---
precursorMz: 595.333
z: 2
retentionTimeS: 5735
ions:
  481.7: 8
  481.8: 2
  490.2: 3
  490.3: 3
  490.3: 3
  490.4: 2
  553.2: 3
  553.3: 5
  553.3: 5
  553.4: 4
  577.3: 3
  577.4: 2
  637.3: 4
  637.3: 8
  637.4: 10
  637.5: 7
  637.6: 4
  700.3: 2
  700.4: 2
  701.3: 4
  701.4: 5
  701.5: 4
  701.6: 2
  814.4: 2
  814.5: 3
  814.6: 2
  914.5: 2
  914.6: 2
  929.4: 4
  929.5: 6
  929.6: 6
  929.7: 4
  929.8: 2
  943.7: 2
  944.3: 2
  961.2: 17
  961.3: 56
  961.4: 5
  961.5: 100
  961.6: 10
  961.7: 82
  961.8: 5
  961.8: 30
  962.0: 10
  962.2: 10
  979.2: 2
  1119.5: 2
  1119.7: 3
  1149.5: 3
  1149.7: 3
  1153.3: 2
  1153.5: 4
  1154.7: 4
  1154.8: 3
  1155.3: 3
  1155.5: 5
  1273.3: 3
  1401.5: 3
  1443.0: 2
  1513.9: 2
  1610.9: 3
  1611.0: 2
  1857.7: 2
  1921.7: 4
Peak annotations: none made
Best candidate: unassigned
Observed mass: 1188.651 Da

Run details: Species in the dataset: Mycoplasmoides genitalium G37 and Mycoplasma mycoides subsp. capri str. GM12. The study tests whether the surface protein hexosylation system, which uses hexoses cleaved from exogenous oligosaccharides, is conserved in minimal-genome mycoplasmas, including the synthetic minimal bacterium JCVI-Syn3A. Membrane-enriched proteins were digested and analysed by LC-MS/MS to find hexosylated peptides and sites. Conditions of this sample: strain: JCVI-Syn3A; material: membrane-enriched cell fraction; genotype: synthetic minimal genome; medium: SP4 medium with 3 mg/mL maltose; time: stationary phase; extract: trypsin/Lys-C digest, C18 cleanup. Proteolysis was carried out with trypsin. Acquired on LTQ Orbitrap Velos Pro. MS2 resolution: low (0.5 m/z tolerance).